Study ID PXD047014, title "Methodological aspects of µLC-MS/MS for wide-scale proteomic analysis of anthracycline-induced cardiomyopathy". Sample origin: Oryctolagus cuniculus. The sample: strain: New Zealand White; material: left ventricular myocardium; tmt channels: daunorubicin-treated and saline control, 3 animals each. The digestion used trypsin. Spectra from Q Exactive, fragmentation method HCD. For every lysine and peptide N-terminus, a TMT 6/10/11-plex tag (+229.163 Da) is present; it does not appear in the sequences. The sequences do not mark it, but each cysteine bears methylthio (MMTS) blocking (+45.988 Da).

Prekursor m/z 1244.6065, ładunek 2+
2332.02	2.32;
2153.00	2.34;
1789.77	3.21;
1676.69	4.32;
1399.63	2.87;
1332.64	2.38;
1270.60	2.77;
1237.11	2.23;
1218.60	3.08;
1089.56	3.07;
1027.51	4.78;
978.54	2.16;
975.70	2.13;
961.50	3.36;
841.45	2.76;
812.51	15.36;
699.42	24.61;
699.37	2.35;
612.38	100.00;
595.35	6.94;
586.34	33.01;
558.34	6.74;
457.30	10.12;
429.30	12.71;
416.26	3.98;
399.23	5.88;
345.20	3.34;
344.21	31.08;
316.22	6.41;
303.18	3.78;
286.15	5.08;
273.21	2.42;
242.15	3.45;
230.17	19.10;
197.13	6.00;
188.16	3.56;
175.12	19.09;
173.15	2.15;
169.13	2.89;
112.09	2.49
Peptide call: NIELICQENEGENDPVLQR 99%
Mass error: +1.9 ppm
Share of listed intensity explained: 93%
Backbone bonds with an ion: 15 of 18
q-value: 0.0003
Protein's organism: Oryctolagus cuniculus
Observed mass: 2487.198 Da
Order not fixed by the main ion series: G11-E12, N13-D14, P15-V16
Interpreted peaks: 612.38 is y5, 586.34 is b3, 344.21 is b1, 699.42 is b4, 230.17 is tag ion, 175.12 is y1, 812.51 is b5, 429.30 is a2, 457.30 is b2, 595.35 is y5-NH3, 558.34 is a3, 316.22 is a1, 197.13 is PV internal, 399.23 is y3-NH3, 286.15 is y2-NH3, 1027.51 is y9, 1676.69 is y14, 416.26 is y3, 303.18 is y2, 242.15 is LQ internal, 961.50 is b6, 1789.77 is y15, 1218.60 is b8, 1089.56 is b7, 169.13 is PV-CO internal, 1399.63 is y12, 1270.60 is y11, 841.45 is y7, 112.09 is imm(R-NH3), 1332.64 is b9